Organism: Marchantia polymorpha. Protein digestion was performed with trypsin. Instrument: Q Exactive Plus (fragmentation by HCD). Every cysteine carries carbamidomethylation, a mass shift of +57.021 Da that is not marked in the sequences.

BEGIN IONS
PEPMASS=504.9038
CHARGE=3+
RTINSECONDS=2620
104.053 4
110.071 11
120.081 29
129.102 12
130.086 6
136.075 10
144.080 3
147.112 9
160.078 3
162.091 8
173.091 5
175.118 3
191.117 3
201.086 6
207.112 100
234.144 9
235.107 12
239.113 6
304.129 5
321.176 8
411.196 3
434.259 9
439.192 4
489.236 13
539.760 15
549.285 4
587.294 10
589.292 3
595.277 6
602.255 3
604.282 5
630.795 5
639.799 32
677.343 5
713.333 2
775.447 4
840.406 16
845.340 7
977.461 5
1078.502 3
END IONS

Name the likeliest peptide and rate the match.
* SFAETHYQDLSSK 99%

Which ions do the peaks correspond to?
imm(H) at 110.071, imm(F) at 120.081, y1-H2O+ at 129.102, y1-NH3+ at 130.086, imm(Y) at 136.075, y1+ at 147.112, internal AE-CO at 173.091, internal AE at 201.086, a2+ at 207.112, y2+ at 234.144, b2+ at 235.107, internal TH at 239.113, y3+ at 321.176, y4+ at 434.259, internal AETH at 439.192, y8++ at 489.236, y9++ at 539.760, y5+ at 549.285, y10-H2O++ at 595.277, y10++ at 604.282, y11-H2O++ at 630.795, y11++ at 639.799, y6+ at 677.343, y12++ at 713.333, y7+ at 840.406, y8+ at 977.461

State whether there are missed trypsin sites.
It has none.